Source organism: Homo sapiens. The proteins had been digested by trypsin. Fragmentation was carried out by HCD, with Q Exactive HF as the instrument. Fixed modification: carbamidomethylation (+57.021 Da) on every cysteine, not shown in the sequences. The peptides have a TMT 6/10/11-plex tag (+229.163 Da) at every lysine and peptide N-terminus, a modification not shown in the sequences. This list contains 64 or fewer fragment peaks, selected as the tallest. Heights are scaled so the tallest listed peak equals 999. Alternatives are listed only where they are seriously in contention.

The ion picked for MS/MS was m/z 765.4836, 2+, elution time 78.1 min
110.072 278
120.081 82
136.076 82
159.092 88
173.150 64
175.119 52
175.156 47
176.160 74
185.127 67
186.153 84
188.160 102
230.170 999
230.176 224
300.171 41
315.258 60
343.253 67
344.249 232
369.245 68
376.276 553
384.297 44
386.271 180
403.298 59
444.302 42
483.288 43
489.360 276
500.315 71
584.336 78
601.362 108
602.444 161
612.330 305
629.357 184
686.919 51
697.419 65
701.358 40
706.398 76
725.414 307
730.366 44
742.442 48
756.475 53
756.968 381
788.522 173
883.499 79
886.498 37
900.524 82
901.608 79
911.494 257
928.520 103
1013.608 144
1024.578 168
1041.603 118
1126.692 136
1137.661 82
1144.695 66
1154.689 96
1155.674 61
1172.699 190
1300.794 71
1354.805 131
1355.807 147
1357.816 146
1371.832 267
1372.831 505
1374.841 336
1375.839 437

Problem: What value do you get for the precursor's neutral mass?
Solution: Using (m/z − 1.00728) × 2, the mass is 1528.953 Da.

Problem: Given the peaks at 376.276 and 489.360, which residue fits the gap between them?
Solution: The match is leucine or isoleucine (L/I): gap 113.084, residue mass 113.084.

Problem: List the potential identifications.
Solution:
- RNEIWLLK | high

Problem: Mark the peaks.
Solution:
230.170,whole tag
376.276,y1
756.968,p-NH3^2+
725.414,b4-NH3
612.330,b3-NH3
489.360,y2
911.494,b5-NH3
629.357,b3
386.271,b1
788.522,y4
1024.578,b6-NH3
602.444,y3
1013.608,a6
1126.692,y7-H2O
1041.603,b6
601.362,a3
928.520,b5
1154.689,b7
159.092,W immonium
900.524,a5
1137.661,b7-NH3
901.608,y5
500.315,b2
1144.695,y7
756.475,p-H2O^2+
742.442,b4
483.288,b2-NH3
300.171,IW internal